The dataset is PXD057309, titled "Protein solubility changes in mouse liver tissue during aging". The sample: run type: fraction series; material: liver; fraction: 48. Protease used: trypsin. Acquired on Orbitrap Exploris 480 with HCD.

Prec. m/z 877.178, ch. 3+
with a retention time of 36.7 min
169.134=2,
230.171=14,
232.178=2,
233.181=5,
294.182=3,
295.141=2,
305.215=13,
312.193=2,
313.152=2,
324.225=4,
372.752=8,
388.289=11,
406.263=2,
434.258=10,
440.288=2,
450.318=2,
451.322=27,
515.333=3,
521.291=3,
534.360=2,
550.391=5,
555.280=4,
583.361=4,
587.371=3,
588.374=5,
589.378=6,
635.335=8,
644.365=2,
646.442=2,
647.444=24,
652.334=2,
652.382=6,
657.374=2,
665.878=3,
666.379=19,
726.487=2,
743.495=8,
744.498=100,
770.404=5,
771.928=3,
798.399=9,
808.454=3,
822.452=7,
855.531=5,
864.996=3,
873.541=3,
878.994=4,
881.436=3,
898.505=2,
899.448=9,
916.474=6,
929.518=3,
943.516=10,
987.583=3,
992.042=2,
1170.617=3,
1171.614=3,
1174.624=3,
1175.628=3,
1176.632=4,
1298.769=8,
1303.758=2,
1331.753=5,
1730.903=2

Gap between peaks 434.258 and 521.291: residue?
A difference of 87.033 is observed; it matches serine (S), residue mass 87.032.

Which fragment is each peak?
744.498 (y4) | 451.322 (y1) | 647.444 (y3) | 666.379 (b6++) | 305.215 (tag ion) | 943.516 (b12++) | 434.258 (b1) | 899.448 (b5) | 798.399 (b4) | 372.752 (y4++) | 635.335 (b3) | 1298.769 (y10) | 822.452 (b10++) | 855.531 (y5-H2O) | 1331.753 (b6) | 550.391 (y2) | 770.404 (a4) | 878.994 (b11++) | 555.280 (internal-PGGTLE) | 324.225 (y3++) | 521.291 (b2) | 294.182 (internal-PPV) | 881.436 (b5-H2O) | 873.541 (y5) | 771.928 (b9++) | 406.263 (a1) | 313.152 (internal-PGGT) | 657.374 (b6-H2O++) | 992.042 (b13++) | 726.487 (y4-H2O) | 534.360 (internal-TK[TMTpro]) | 1303.758 (a6)

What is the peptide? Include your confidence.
{"[TMTpro]-ESNYTK[TMTpro]PGGTLEPPVK[TMTpro]": "99%"}

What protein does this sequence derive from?
Deaminated glutathione amidase (Nit1, Q8VDK1), residues 173 to 188.

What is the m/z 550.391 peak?
m/z 550.391 is labelled y2, which refers to the last 2 residues (VK), charge 1+.

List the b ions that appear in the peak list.
b1, b2, b3, b4, b5, b6, b9, b10, b11, b12 and b13.